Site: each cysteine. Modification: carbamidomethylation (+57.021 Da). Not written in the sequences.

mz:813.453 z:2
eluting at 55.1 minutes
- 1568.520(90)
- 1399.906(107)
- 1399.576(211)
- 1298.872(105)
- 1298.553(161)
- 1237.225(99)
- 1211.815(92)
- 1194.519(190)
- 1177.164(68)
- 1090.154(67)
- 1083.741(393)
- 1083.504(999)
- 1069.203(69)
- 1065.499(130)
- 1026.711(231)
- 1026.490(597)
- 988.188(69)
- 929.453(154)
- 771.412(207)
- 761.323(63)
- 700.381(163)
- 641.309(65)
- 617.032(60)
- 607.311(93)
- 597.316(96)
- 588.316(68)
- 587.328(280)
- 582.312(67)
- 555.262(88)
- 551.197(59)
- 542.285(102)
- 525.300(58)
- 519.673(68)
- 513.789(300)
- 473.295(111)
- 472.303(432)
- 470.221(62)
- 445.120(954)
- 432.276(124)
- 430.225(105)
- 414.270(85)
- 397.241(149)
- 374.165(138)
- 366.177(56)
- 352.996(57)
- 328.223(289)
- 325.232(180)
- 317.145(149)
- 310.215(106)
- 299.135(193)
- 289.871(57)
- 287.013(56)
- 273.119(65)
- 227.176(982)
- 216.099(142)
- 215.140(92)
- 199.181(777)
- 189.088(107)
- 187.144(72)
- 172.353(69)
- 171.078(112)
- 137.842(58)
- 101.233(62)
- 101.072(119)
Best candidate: LLTSQGPGTAIDFGLK[Label:13C(6)15N(2)]
Conf.: very likely
Modifications: a heavy SILAC label on K16 | Intensity explained: 39% | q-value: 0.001 | From protein: Protein/nucleic acid deglycase 3 (yajL, Q46948)
Annotated peaks: {"b2": 227.176, "a2": 199.181, "y4": 472.303, "y10²⁺": 513.789, "b3": 328.223, "y5": 587.328, "internal TSQ-H2O": 299.135, "y3": 325.232, "y14²⁺": 700.381, "internal TSQ": 317.145, "b4-H2O": 397.241, "internal TSQG": 374.165, "imm(Q)": 101.072, "b3-H2O": 310.215, "internal LTSQ": 430.225, "y12-H2O²⁺": 597.316, "internal SQG": 273.119, "b5-H2O": 525.300}

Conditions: The sample analysed here came from Escherichia coli. Peptides were generated by digestion with trypsin. The spectra come from LTQ Orbitrap Elite, and fragmentation was by HCD.